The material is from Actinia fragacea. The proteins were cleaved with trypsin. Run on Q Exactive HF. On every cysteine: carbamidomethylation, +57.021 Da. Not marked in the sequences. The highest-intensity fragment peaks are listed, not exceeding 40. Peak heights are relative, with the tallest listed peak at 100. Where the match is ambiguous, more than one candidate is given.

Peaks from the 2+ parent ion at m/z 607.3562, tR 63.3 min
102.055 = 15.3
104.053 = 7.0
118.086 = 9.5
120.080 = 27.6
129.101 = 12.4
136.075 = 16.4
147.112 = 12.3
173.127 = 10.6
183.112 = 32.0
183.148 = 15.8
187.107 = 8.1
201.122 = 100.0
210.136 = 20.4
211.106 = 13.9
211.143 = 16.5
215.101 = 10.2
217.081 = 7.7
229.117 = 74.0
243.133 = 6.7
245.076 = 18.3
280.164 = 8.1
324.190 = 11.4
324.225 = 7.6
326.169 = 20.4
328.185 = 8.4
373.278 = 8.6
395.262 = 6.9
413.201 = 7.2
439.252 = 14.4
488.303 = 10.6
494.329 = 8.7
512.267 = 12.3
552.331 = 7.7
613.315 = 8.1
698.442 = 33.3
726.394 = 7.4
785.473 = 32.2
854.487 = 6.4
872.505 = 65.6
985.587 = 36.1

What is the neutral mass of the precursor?
Evaluating 2 × (m/z − 1.00728) gives 1212.698 Da.

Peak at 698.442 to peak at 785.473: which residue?
Delta = 87.031; match: serine (S) (residue mass 87.032).

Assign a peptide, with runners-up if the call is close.
EVISSPIDLLK
Conf.: 0.99

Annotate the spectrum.
  102.055 a1+
  129.101 y1-H2O+
  147.112 y1+
  183.148 internal PI-CO
  201.122 a2+
  211.106 b2-H2O+
  211.143 internal PI
  229.117 b2+
  324.190 b3-H2O+
  326.169 internal PID
  373.278 y3+
  413.201 internal SPID
  439.252 internal PIDL
  488.303 y4+
  613.315 b6+
  698.442 y6+
  726.394 b7+
  785.473 y7+
  854.487 y8-H2O+
  872.505 y8+
  985.587 y9+

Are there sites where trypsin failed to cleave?
The peptide contains none.

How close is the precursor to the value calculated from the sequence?
The m/z calculates to 607.3556, so the error is +1.1 ppm.

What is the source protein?
Protein polybromo-1-like (LOC116298179, A0A6P8IAX4, Actinia tenebrosa), residues 92 to 102.

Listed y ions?
y1, y3, y4, y6, y7, y8 and y9.